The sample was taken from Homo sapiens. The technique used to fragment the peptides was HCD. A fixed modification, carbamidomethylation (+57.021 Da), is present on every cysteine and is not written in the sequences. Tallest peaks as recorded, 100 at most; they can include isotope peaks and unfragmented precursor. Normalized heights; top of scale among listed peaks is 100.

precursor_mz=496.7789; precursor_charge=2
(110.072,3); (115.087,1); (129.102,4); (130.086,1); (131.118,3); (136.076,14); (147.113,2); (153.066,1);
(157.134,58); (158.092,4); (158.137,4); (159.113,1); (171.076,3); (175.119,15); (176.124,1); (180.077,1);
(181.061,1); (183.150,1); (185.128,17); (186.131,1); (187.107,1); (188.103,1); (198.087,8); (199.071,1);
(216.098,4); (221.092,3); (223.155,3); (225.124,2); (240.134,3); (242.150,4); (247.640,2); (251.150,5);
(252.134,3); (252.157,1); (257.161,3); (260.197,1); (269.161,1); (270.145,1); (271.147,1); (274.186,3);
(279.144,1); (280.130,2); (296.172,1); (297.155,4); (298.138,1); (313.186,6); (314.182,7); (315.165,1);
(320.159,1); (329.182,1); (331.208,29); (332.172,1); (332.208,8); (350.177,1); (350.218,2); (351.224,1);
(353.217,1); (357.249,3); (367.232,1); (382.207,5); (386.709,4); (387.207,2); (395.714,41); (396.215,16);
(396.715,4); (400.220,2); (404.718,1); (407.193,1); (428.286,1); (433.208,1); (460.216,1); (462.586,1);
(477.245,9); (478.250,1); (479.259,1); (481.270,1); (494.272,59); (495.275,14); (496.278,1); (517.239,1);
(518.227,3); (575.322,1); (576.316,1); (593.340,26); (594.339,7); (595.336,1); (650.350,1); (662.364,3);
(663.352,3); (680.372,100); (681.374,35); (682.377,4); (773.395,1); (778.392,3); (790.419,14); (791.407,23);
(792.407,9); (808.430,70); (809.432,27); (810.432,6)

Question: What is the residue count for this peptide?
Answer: Its length is 9 residues.

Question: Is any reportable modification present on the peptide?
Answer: The answer is no.

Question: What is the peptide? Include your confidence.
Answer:
- ALQSVYGVR [99%]

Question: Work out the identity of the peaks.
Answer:
136.076  Y immonium
157.134  a2
158.092  y1-NH3
158.137  a2 13C
159.113  internal SV-CO
175.119  y1
176.124  y1 13C
185.128  b2
186.131  b2 13C
187.107  internal SV
188.103  internal QS-CO
198.087  internal QS-H2O
216.098  internal QS
221.092  internal YG
242.150  internal LQ
247.640  y4++
257.161  y2-NH3
274.186  y2
297.155  internal QSV-H2O
313.186  b3
314.182  y3-NH3
315.165  internal QSV
320.159  internal VYG
329.182  internal LQS
331.208  y3
332.208  y3 13C
382.207  b4-H2O
395.714  y7-H2O++
396.215  y7-H2O++ 13C
396.715  y7-H2O++ 13C2
400.220  b4
404.718  y7++
407.193  internal SVYG
477.245  y4-NH3
478.250  y4-NH3 13C
494.272  y4
495.275  y4 13C
496.278  y4 13C2
576.316  y5-NH3
593.340  y5
594.339  y5 13C
663.352  y6-NH3
680.372  y6
681.374  y6 13C
682.377  y6 13C2
790.419  y7-H2O
791.407  y7-NH3
792.407  y7-NH3 13C
808.430  y7
809.432  y7 13C
810.432  y7 13C2

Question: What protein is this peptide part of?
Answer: Carboxypeptidase A6 (CPA6, Q8N4T0), residues 357 to 365.

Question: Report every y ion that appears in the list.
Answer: y1, y2, y3, y4, y5, y6 and y7.

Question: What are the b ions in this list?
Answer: b2, b3 and b4.

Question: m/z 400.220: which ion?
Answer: That peak, m/z 400.220, is b4: the first 4 residues (ALQS), charge 1+.